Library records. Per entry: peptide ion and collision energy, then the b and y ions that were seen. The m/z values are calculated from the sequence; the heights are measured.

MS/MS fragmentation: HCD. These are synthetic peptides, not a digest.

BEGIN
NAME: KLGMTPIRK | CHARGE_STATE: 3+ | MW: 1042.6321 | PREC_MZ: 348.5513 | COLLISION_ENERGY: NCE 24
147.113 / 4 y1
242.186 / 2 b2
257.179 / 45 y4^2
266.152 / 1 b5^2
299.208 / 3 b3
303.214 / 7 y2
307.703 / 7 y5^2
373.223 / 3 y6^2
401.734 / 22 y7^2
416.298 / 18 y3
430.248 / 25 b4
449.271 / 11 b8^2
458.276 / 36 y8^2
513.351 / 100 y4
531.296 / 8 b5
614.398 / 13 y5
745.439 / 2 y6
802.460 / 5 y7
END

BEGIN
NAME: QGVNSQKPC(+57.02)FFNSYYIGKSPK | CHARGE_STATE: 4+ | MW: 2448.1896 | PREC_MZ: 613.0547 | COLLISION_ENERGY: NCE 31
147.113 / 20 y1
186.087 / 17 b2
244.166 / 33 y2
258.661 / 4 y5^2
285.156 / 17 b3
315.203 / 13 y6^2
319.180 / 3 y8^3
331.198 / 33 y3
396.734 / 21 y7^2
399.199 / 3 b4
459.293 / 6 y4
478.266 / 8 y8^2
516.314 / 100 y5
521.782 / 12 y9^2
569.945 / 13 y14^3
573.772 / 3 b10^2
578.803 / 12 y10^2
612.643 / 7 y15^3
614.289 / 6 b6
629.398 / 88 y6
647.306 / 5 b11^2
652.338 / 12 y11^2
684.340 / 14 y17^3
704.327 / 6 b12^2
722.354 / 16 y18^3
725.872 / 10 y12^2
742.384 / 3 b7
747.843 / 7 b13^2
755.377 / 5 y19^3
768.369 / 3 b20^3
774.384 / 4 y20^3
792.461 / 84 y7
805.887 / 8 y13^2
854.414 / 56 y14^2
918.461 / 6 y15^2
955.525 / 16 y8
967.449 / 6 b16^2
982.490 / 9 y16^2
1042.557 / 10 y9
1146.536 / 3 b10
1156.600 / 10 y10
END

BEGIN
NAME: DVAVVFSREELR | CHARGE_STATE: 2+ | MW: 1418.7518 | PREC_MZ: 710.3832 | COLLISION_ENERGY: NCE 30
175.119 / 34 y1
215.103 / 17 b2
286.140 / 42 b3
288.203 / 37 y2
385.208 / 28 b4
417.246 / 9 y3
468.749 / 2 y7^2
484.277 / 6 b5
518.283 / 2 y8^2
546.288 / 5 y4
567.817 / 5 y9^2
603.336 / 10 y10^2
652.870 / 100 y11^2
789.421 / 2 y6
874.478 / 2 b8
936.490 / 5 y7
1003.521 / 5 b9
1035.558 / 5 y8
1132.563 / 31 b10
1245.647 / 16 b11
END

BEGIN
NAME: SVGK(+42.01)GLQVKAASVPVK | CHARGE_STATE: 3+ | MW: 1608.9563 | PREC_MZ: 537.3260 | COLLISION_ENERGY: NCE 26
147.113 / 1 y1
187.108 / 10 b2
343.234 / 4 y3
414.235 / 1 b4
570.361 / 1 y11^2
598.872 / 17 y12^2
671.409 / 2 y7
683.924 / 4 y13^2
712.435 / 100 y14^2
799.504 / 1 y8
1081.636 / 2 b11
END